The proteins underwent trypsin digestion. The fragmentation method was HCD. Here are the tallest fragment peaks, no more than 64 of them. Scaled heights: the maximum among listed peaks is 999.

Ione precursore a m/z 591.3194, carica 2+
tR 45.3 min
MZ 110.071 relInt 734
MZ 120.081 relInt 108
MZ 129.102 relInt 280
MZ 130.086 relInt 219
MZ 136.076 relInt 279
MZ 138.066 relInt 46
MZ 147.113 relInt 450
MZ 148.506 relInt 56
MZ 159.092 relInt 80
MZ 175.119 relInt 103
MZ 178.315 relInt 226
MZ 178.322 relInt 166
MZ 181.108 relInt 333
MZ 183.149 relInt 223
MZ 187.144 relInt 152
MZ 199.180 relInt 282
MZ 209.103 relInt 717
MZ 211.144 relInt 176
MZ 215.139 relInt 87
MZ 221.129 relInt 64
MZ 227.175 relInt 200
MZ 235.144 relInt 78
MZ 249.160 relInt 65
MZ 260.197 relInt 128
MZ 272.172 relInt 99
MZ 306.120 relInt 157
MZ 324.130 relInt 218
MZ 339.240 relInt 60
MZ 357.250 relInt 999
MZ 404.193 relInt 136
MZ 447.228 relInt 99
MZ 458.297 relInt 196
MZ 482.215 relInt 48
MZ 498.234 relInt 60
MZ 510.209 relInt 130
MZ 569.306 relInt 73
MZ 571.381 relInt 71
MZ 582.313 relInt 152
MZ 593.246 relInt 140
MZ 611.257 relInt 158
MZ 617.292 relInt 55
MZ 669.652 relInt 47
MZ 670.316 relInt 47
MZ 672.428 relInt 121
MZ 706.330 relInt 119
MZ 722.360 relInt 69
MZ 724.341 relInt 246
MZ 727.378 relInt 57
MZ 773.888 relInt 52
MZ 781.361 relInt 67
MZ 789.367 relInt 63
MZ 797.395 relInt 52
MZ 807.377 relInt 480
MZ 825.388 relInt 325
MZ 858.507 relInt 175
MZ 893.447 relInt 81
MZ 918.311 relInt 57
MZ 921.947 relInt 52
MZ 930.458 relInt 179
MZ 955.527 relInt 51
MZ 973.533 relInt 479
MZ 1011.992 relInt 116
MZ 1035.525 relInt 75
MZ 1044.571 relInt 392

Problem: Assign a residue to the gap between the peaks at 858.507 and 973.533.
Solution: The spacing of 115.026 matches asparagine (N) with deamidation, whose residue mass is 115.027.

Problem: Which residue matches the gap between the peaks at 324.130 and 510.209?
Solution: Here the gap is 186.079, a match for tryptophan (W) with its residue mass of 186.079.

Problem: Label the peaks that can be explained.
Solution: 357.250 = y3 | 110.071 = imm(H) | 209.103 = b2 | 807.377 = b7-H2O | 973.533 = y8 | 147.113 = y1 | 1044.571 = y9 | 181.108 = a2 | 825.388 = b7 | 129.102 = y1-H2O | 724.341 = b6 | 183.149 = int(PL-CO) | 130.086 = y1-NH3 | 324.130 = b3 | 458.297 = y4 | 211.144 = int(PL) | 858.507 = y7 | 611.257 = b5 | 306.120 = b3-H2O | 582.313 = p-H2O^2 | 187.144 = int(TL-CO) | 593.246 = b5-H2O | 404.193 = b7-H2O^2 | 510.209 = b4 | 260.197 = y2 | 672.428 = y6 | 706.330 = b6-H2O | 215.139 = int(TL) | 159.092 = imm(W) | 1035.525 = b9 | 571.381 = y5 | 339.240 = y3-H2O | 797.395 = a7 | 955.527 = y8-H2O | 482.215 = a4

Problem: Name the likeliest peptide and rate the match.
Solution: HAN[Deamidated]WTLTPLK
Chance of being right: 99%

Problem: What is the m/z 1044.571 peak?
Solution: The ion at m/z 1044.571 is y9, corresponding to the last 9 residues (ANWTLTPLK), charge 1+.